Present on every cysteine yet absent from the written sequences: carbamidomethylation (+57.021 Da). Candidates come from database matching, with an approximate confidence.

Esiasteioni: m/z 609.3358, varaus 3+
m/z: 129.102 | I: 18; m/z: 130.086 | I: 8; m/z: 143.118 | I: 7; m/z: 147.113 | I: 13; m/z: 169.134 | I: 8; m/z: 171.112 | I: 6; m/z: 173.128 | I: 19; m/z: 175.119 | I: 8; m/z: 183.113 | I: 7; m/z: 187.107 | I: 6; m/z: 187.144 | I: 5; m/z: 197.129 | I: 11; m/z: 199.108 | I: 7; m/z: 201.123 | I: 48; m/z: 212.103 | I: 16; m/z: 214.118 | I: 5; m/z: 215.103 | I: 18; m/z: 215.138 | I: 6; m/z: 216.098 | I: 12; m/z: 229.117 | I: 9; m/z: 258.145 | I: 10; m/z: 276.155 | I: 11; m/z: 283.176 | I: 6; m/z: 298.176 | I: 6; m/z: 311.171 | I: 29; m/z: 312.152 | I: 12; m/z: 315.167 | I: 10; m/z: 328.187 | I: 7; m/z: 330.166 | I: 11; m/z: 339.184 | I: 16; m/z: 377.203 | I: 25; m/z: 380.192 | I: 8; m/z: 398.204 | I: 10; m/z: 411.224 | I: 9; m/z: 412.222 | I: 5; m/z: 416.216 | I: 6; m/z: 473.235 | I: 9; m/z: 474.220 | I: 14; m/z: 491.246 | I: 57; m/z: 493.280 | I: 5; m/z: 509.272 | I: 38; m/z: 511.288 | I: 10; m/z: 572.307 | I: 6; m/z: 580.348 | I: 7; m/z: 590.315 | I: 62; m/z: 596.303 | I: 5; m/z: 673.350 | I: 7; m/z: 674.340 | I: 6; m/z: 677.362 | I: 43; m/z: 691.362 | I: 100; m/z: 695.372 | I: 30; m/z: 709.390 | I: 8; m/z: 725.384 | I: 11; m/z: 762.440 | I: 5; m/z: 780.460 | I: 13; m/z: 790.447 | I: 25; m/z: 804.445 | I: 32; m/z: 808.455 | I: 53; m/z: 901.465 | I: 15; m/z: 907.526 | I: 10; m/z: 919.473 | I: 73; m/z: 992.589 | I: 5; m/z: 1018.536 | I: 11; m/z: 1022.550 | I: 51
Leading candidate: VPTPNVSLVDLTVNTEK [almost certain]
Theoretical neutral mass: 1824.9833 Da
Precursor mass error: +1.2 ppm
Bonds covered: 13 of 16
Protein match: Glyceraldehyde-3-phosphate dehydrogenase (gapA, Q1D8J1)
Species: Myxococcus xanthus
Observed mass: 1824.986 Da
Order not shown by the fragments: V1-P2, P4-N5, V6-S7
Annotation: y1 = 147.11; y2 = 276.16; y3 = 377.20; y4 = 491.25; y5 = 590.32; y6 = 691.36; y7 = 804.45; y8 = 919.47; y9 = 1018.54; b2 = 197.13; b3 = 298.18; b5 = 509.27; b7 = 695.37; b8 = 808.46; b9 = 907.53; b10 = 1022.55; y1-H2O = 129.10; y1-NH3 = 130.09; y2-H2O = 258.15; y4-H2O = 473.24; y4-NH3 = 474.22; y5-H2O = 572.31; y6-H2O = 673.35; y6-NH3 = 674.34; y8-H2O = 901.47; b7-H2O = 677.36; b8-H2O = 790.45; a2 = 169.13; a8 = 780.46; int(PT-CO) = 171.11; int(SL-CO) = 173.13; int(SL-H2O) = 183.11; int(VS) = 187.11; int(LT-CO) = 187.14; int(PT) = 199.11; int(SL) = 201.12; int(PN) = 212.10; int(NV) = 214.12; int(VD) = 215.10; int(LT) = 215.14; int(NT) = 216.10; int(DL) = 229.12; int(PNV) = 311.17; int(TVN) = 315.17; int(LVD) = 328.19; int(DLT) = 330.17; int(PNVS) = 398.20; int(TPNV) = 412.22; int(TVNT) = 416.22; int(PNVSL) = 511.29; int(PTPNVS) = 596.30

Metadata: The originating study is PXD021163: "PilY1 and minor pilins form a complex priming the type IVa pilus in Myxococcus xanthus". Sampled organism(s): Myxococcus xanthus DK 1622. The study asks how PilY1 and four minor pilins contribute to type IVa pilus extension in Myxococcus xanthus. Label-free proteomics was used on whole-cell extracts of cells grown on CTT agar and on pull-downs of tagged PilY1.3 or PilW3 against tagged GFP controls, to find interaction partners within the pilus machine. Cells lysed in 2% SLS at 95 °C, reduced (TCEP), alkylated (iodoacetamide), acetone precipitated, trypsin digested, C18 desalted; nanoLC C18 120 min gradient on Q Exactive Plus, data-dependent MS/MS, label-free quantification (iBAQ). Cleaved with trypsin.